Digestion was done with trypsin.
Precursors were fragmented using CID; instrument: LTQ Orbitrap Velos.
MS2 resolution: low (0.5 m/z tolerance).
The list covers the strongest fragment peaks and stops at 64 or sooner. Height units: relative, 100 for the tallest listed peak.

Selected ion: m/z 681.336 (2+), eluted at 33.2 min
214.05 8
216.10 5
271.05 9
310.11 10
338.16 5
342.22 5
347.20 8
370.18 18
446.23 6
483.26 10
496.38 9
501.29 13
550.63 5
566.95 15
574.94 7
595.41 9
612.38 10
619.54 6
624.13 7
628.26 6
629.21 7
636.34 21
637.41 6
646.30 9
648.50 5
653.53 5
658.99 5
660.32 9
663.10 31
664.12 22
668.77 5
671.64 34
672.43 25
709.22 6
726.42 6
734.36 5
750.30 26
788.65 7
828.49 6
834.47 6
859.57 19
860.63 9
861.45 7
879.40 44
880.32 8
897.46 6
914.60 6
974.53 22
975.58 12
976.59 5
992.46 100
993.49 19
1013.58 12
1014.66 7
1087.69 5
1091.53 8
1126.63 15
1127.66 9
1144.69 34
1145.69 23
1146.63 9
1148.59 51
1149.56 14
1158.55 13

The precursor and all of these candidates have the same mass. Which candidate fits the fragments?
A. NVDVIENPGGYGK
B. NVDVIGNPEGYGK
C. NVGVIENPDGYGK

Answer: C
Ion types: b and y; matched: 5 for A, 5 for B and 16 for C.

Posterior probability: 99%
Fragment annotation:
992.46	y9
1148.59	y11
879.40	y8
750.30	y7
974.53	y9-18
636.34	y6
993.49	y9 13C
370.18	b4
1149.56	y11 13C
1158.55	b11
975.58	y9-18 13C
483.26	b5
612.38	b6
595.41	b6-17
271.05	b3
1091.53	y10
880.32	y8 13C
214.05	b2
574.94	y11(2+)
637.41	y6 13C
726.42	b7
342.22	a4